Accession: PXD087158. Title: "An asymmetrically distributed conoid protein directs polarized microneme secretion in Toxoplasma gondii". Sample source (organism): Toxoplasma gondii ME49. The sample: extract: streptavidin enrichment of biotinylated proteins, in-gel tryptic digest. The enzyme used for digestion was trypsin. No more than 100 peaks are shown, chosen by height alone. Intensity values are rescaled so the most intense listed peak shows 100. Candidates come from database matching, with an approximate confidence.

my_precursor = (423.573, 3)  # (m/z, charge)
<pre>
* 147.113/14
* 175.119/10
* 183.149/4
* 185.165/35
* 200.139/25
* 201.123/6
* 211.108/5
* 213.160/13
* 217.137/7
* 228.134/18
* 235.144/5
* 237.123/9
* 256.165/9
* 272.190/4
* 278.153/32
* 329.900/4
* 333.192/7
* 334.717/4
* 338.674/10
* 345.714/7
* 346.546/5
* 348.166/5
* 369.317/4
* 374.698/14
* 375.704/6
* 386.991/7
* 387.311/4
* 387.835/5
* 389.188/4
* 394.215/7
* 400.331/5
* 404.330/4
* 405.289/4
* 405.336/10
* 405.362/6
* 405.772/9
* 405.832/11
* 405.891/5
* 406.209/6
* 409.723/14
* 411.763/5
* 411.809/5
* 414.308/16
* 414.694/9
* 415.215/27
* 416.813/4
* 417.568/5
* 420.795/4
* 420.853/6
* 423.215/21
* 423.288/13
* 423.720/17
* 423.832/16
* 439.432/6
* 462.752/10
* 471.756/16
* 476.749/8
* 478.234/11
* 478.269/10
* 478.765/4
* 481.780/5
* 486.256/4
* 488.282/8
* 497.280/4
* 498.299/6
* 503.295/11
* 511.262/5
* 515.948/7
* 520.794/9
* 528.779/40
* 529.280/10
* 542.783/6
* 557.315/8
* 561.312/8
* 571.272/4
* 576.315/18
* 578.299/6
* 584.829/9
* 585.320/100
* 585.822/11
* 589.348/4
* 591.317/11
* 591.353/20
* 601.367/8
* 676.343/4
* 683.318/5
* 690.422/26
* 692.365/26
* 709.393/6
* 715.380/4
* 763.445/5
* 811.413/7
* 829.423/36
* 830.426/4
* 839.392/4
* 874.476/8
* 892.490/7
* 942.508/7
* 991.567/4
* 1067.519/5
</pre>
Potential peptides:
1. VLNIHTLAEMK: 99%
Mods: none
Molecular formula: C56H97N15O16S
Monoisotopic mass: 1267.6958 Da
Matched intensity: 46%
Cleavages seen: 9 of 10
Source protein: Brix domain-containing protein (TGME49_222000, S8GJK5)
Protein positions: 314-324
Precursor neutral mass: 1267.697 Da
Fragment annotation: 147.113 -> y1, 278.153 -> y2, 478.234 -> y4, 591.317 -> y5, 692.365 -> y6, 829.423 -> y7, 415.215 -> y7^2+, 942.508 -> y8, 471.756 -> y8^2+, 528.779 -> y9^2+, 585.320 -> y10^2+, 213.160 -> b2, 389.188 -> y3-18, 811.413 -> y7-18, 406.209 -> y7-18^2+, 462.752 -> y8-18^2+, 576.315 -> y10-18^2+, 185.165 -> a2, 417.568 -> precursor-18^3+, 200.139 -> int. LN-28, 228.134 -> int. LN, 529.280 -> y9^2+ M+1, 585.822 -> y10^2+ M+1, 830.426 -> y7 M+1